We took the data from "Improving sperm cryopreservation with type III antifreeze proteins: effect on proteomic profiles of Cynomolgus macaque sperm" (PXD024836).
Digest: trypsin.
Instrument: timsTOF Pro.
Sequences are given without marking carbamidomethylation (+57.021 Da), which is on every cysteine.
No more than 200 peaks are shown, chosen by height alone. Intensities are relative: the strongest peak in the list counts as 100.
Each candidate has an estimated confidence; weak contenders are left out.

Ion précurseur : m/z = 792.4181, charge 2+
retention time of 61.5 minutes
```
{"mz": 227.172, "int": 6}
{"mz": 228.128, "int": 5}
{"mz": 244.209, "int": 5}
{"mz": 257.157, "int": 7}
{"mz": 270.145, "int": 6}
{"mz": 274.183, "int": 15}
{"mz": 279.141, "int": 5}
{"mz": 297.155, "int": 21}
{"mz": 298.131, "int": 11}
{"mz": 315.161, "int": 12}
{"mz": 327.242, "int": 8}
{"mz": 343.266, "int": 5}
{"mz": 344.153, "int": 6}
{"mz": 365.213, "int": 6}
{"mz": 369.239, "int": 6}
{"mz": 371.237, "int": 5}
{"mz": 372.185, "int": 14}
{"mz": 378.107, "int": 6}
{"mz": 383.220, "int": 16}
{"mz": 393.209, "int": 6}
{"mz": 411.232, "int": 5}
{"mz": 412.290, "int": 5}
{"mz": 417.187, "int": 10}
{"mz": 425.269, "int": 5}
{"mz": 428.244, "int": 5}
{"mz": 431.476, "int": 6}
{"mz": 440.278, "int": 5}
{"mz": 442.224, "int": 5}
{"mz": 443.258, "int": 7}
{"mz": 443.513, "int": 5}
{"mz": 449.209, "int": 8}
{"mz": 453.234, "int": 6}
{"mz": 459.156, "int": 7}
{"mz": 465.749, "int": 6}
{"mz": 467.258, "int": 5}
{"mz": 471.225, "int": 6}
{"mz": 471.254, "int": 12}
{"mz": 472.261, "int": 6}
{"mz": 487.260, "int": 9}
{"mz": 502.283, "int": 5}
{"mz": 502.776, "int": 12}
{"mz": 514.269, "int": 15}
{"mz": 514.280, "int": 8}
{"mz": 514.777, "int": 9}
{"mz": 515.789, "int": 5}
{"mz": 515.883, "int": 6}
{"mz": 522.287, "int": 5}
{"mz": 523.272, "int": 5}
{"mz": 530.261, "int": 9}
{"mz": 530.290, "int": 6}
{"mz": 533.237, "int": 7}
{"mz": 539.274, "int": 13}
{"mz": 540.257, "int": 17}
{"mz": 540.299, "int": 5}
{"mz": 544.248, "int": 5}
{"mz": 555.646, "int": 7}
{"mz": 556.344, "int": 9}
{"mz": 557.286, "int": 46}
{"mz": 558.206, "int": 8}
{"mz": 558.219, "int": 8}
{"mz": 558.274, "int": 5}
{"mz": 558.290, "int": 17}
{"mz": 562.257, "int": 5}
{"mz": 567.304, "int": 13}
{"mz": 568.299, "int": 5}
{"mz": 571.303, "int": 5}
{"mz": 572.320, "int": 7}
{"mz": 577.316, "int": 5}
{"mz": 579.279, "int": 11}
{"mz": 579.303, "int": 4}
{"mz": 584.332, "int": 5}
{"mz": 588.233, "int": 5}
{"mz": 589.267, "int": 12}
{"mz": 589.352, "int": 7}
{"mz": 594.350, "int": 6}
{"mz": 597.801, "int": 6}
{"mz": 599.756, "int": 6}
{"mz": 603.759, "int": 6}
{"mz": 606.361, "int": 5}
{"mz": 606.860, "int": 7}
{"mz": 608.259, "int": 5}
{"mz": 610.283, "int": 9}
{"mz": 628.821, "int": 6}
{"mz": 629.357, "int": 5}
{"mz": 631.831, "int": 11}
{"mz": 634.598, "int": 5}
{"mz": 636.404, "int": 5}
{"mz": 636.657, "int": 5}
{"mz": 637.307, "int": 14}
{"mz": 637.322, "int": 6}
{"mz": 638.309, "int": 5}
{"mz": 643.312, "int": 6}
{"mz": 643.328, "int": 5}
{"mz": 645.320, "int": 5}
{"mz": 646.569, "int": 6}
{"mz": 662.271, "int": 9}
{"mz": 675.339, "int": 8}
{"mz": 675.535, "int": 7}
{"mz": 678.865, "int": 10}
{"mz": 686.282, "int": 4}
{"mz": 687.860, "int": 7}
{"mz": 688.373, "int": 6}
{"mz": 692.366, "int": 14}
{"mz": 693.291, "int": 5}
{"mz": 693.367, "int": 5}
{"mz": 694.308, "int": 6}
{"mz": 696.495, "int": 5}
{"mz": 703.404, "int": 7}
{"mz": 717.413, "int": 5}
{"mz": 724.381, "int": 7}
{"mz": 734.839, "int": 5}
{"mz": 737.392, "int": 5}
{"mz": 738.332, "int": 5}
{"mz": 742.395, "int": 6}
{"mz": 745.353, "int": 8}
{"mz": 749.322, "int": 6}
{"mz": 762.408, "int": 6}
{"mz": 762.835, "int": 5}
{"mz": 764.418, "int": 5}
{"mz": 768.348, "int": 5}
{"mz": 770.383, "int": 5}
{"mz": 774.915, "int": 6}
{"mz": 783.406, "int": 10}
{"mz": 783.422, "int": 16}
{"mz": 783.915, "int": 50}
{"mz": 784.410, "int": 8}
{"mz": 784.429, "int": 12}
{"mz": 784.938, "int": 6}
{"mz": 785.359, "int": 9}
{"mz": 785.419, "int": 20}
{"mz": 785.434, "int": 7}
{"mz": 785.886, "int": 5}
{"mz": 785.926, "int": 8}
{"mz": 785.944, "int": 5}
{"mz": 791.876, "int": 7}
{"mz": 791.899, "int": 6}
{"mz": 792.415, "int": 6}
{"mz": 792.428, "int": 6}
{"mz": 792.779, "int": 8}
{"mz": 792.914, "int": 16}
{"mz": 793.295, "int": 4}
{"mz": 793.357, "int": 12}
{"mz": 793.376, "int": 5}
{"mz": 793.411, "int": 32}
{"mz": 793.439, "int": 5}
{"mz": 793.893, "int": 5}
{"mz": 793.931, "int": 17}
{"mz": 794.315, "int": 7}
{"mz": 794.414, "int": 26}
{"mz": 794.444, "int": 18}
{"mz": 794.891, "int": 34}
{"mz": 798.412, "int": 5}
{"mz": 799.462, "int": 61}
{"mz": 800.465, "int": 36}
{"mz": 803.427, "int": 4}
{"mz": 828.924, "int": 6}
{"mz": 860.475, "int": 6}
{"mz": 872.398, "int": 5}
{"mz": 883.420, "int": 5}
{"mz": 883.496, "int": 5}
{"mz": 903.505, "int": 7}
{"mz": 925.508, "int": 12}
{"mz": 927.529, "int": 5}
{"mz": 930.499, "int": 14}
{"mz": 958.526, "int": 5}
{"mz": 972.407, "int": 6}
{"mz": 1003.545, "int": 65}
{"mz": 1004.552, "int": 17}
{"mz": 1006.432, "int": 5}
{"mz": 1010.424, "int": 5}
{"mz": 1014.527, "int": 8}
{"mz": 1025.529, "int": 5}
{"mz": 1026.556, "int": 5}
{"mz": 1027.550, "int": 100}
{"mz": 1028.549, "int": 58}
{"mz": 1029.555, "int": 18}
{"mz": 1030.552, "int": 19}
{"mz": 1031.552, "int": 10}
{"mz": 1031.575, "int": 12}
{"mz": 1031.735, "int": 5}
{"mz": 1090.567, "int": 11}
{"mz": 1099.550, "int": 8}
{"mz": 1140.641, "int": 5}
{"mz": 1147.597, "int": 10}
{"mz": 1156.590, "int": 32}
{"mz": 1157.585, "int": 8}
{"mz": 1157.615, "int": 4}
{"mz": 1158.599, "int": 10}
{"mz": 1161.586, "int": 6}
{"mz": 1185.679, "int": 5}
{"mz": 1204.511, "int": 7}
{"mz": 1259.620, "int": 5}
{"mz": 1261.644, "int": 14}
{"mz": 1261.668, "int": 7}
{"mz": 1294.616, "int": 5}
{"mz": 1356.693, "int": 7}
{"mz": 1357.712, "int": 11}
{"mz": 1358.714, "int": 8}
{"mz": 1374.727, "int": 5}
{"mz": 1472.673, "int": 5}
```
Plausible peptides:
1. QVSIEPMPSLLDVR (prob. 99%)
Formula: C69H118N18O22S; Monoisotopic mass: 1582.8389 Da; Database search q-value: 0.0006; Precursor neutral mass: 1582.822 Da; Order not shown by the fragments: Q1-V2, P8-D12, V13-R14
Ions assigned: 1027.550 -> y9 | 799.462 -> y7 | 1028.549 -> y9 13C | 783.915 -> prec-NH3++ | 557.286 -> b5 | 800.465 -> y7 13C | 1156.590 -> y10 | 297.155 -> b3-H2O | 1030.552 -> y9 13C3 | 1029.555 -> y9 13C2 | 540.257 -> b5-NH3 | 783.422 -> prec-H2O++ | 274.183 -> y2 | 930.499 -> y8 | 372.185 -> y3-NH3 | 539.274 -> b5-H2O | 315.161 -> b3 | 298.131 -> b3-NH3 | 678.865 -> y12++ | 1158.599 -> y10 13C2 | 514.777 -> y9++ 13C | 784.410 -> prec-NH3++ 13C | 514.280 -> y9++ | 1157.585 -> y10 13C | 257.157 -> y2-NH3 | 1356.693 -> y12 | 792.415 -> prec++ | 471.225 -> internal-IEPM | 637.322 -> b6-NH3 | 465.749 -> y8++ | 228.128 -> b2 | 428.244 -> b4 | 768.348 -> b7-NH3
Likely also present: ELDSITPEVLPGWK (2+), giving 487.260 -> y4 | 558.274 -> b5 | 925.508 -> y8 | 1026.556 -> y9